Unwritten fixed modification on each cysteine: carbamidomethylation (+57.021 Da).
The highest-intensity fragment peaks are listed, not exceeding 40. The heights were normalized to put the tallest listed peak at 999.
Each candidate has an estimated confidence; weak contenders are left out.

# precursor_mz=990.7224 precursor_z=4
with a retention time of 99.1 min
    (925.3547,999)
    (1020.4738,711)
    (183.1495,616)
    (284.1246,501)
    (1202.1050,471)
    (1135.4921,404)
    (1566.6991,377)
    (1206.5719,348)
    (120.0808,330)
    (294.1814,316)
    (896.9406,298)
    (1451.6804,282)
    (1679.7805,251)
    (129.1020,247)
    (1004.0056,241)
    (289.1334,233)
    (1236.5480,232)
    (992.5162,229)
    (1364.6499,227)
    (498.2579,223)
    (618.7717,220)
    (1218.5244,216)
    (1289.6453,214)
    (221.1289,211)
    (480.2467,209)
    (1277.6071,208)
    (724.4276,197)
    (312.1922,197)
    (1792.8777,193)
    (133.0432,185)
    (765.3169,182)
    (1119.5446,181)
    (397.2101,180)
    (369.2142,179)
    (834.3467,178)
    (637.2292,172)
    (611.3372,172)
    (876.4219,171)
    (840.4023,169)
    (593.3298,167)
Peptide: KCPDYTCPITFSSPADITILLDSSASVGSHNFETTK
Conf.: highly likely, 90%
Elemental formula: C172H267N43O60S2
Monoisotopic mass: 3958.8605 Da
Matched intensity: 81%
Bonds covered: 17 of 35
Protein: Collagen alpha-1(VI) chain (Col6a1, Q04857)
Order taken from the database: K1-C2, P3-T6, P8-I9, F11-S13, P14-I17, T18-I19, G28-S29, H30-K36
Fragment ions: 120.0808 (imm F) | 129.1020 (y1-H2O) | 133.0432 (imm C(cam)) | 284.1246 (internal PAD) | 289.1334 (b2) | 294.1814 (internal PIT-H2O) | 312.1922 (internal PIT) | 397.2101 (internal PADI) | 498.2579 (internal PADIT) | 611.3372 (internal PADITI) | 618.7717 (b10^2) | 637.2292 (internal PDYTC) | 765.3169 (b6) | 840.4023 (y16^2) | 876.4219 (y7) | 896.9406 (y17^2) | 925.3547 (b7) | 1004.0056 (y19^2) | 1020.4738 (y9) | 1119.5446 (y10) | 1135.4921 (b9) | 1202.1050 (y23^2) | 1206.5719 (y11) | 1218.5244 (b10-H2O) | 1236.5480 (b10) | 1277.6071 (y12) | 1364.6499 (y13) | 1451.6804 (y14) | 1566.6991 (y15) | 1679.7805 (y16) | 1792.8777 (y17)

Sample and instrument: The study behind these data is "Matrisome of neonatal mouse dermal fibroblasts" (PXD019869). Species: Mus musculus. Peptides were generated by digestion with trypsin. The instrument used was LTQ Orbitrap Velos.